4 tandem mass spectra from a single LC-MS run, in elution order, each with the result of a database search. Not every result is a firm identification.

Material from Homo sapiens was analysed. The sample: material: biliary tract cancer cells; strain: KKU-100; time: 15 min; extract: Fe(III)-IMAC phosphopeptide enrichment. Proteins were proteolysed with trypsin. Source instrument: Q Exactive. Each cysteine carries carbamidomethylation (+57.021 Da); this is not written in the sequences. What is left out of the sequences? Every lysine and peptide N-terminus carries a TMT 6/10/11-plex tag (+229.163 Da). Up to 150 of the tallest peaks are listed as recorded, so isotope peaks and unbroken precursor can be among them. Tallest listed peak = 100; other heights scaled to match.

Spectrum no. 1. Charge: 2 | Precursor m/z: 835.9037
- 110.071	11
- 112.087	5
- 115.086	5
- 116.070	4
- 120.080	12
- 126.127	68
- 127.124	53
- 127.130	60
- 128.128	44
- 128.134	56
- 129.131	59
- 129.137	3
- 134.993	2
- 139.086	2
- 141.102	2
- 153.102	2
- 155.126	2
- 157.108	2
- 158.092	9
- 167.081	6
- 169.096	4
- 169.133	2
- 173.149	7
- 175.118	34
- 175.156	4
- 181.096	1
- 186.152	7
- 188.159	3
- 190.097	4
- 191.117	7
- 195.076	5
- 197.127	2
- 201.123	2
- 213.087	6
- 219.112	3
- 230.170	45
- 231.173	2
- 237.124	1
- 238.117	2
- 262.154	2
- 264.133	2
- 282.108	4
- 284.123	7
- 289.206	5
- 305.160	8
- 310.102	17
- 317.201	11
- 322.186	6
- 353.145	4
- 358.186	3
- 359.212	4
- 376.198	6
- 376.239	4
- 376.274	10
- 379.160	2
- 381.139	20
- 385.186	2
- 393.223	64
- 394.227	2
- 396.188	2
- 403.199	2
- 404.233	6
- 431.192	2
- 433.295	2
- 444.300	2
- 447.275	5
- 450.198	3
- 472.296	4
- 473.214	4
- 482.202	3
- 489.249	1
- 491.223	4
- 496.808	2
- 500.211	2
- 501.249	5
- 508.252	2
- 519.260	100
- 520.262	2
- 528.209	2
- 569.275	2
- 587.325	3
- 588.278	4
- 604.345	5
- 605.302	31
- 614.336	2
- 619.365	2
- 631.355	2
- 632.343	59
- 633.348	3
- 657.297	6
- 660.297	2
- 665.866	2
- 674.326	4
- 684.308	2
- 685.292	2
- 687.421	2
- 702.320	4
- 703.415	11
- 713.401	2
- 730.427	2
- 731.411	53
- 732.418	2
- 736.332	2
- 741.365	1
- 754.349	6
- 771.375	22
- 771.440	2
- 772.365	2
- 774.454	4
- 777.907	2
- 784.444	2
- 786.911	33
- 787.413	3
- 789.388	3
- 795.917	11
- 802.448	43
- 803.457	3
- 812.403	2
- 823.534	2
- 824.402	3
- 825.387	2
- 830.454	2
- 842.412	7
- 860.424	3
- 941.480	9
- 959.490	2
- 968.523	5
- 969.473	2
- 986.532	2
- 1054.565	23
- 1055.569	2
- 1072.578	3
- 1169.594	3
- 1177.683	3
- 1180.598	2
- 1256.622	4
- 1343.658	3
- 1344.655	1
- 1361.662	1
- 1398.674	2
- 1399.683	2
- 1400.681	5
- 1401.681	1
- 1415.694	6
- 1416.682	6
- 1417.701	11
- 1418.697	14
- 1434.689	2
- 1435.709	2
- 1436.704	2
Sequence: no peptide assigned

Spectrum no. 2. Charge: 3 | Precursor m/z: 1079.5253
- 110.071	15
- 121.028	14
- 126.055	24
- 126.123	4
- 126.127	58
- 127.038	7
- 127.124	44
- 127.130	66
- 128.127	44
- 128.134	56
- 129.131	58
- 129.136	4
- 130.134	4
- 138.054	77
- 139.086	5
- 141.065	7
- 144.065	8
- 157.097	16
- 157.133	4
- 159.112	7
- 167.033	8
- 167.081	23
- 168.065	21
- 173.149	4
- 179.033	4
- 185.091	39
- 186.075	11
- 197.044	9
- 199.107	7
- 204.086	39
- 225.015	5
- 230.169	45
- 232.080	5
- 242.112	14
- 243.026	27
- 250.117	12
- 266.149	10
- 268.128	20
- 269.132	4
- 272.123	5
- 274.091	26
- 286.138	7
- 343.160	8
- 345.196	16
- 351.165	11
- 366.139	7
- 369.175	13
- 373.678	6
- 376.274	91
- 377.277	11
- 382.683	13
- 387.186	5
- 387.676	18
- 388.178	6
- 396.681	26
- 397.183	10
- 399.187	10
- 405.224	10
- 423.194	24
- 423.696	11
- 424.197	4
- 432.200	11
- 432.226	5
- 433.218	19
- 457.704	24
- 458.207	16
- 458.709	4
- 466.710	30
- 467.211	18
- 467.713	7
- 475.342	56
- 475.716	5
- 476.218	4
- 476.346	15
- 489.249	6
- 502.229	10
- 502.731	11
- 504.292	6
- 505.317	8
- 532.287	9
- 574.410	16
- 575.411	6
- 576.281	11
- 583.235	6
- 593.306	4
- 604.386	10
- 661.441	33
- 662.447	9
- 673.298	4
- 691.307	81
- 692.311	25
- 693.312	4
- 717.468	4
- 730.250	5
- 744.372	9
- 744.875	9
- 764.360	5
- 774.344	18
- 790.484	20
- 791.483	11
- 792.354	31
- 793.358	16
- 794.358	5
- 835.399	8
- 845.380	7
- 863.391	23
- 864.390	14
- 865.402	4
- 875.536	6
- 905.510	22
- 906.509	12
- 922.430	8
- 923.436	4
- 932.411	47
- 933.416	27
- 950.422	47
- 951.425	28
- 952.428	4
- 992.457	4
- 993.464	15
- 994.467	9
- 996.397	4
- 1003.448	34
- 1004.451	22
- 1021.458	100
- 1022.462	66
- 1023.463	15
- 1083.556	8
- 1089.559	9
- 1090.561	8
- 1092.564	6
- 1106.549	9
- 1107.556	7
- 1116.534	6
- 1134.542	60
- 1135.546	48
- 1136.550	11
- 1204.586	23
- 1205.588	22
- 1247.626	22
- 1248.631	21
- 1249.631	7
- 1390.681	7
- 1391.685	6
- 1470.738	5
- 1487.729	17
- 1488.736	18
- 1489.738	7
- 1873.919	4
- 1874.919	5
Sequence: unassigned

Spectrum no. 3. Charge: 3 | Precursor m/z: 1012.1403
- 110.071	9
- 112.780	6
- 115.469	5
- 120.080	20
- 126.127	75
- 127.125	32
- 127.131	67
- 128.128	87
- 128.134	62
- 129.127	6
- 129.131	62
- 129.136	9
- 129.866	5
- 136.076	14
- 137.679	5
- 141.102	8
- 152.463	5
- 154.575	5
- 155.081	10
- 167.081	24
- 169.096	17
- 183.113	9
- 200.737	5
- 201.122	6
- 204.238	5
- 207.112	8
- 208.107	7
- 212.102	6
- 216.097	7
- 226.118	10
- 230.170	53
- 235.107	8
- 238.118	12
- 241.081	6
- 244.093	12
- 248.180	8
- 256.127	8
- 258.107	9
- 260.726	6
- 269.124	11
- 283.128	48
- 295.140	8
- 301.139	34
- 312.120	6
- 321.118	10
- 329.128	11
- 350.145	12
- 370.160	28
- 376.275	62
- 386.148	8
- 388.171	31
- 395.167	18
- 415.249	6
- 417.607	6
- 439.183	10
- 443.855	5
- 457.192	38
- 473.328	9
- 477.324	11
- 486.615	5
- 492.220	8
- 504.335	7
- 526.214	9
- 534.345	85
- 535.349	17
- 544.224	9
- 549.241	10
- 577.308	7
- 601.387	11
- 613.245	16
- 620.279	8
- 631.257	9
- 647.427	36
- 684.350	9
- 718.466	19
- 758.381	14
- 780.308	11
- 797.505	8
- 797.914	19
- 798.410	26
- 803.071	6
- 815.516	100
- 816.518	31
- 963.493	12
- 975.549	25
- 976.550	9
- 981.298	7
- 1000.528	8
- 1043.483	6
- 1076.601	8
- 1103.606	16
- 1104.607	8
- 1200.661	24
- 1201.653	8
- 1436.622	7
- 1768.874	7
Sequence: unidentified

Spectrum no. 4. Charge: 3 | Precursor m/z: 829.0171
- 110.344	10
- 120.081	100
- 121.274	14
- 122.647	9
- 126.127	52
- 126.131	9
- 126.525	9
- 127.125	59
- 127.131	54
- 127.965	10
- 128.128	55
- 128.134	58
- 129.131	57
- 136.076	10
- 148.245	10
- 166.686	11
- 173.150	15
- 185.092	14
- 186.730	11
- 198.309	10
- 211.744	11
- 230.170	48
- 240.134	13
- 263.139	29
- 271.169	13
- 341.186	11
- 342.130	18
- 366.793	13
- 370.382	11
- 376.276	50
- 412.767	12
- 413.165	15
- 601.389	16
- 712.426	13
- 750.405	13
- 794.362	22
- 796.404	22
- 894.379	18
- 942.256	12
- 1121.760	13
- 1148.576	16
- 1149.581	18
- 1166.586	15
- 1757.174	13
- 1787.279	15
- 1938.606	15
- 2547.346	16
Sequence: none found